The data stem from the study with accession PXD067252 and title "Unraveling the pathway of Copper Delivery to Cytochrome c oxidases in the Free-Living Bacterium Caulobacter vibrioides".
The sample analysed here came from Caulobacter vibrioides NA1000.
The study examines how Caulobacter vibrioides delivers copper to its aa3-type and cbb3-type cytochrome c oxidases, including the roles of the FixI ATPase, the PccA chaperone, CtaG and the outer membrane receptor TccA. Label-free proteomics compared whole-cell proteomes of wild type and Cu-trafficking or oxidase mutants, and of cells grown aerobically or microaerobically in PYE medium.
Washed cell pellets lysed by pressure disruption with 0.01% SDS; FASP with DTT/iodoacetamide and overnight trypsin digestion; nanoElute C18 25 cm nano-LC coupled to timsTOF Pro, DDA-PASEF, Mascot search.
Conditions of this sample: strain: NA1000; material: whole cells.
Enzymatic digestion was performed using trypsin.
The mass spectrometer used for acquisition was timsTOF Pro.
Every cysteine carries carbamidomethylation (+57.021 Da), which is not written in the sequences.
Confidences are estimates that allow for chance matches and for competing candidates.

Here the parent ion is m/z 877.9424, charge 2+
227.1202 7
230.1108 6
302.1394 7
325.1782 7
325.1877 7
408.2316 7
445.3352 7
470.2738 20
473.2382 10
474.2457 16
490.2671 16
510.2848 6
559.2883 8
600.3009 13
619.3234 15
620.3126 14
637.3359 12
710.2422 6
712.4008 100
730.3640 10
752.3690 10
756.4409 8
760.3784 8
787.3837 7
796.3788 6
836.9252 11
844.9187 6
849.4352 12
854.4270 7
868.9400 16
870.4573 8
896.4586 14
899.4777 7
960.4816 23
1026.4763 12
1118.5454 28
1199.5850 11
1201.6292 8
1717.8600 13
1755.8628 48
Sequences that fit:
1) QTLFFSATM(ox)PPEITR: 90%
Modifications: oxidation on M9
Elemental formula: C79H123N19O24S
Monoisotopic mass: 1753.8709 Da
Matched intensity: 52%
Bond coverage: 6 of 14
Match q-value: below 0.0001
Protein: DEAD-box ATP-dependent RNA helicase RhpA (rhlB, A0A0H3C8I9)
Location: 180-194
Measured neutral mass: 1753.870 Da
Residues the ladder does not order: Q1-T2, L3-F4, S6-A7, P10-R15
Assigned peaks: b2+ = 230.1108, b3-H2O+ = 325.1877, int. LFF = 408.2316, b4-NH3+ = 473.2382, b4+ = 490.2671, b5-H2O+ = 619.3234, b5-NH3+ = 620.3126, b5+ = 637.3359, y6+ = 712.4008, parent-H2O++ = 868.9400, b8+ = 896.4586, y8+ = 960.4816, b9-NH3+ = 1026.4763, y10+ = 1118.5454, y11-CH4SO+ = 1201.6292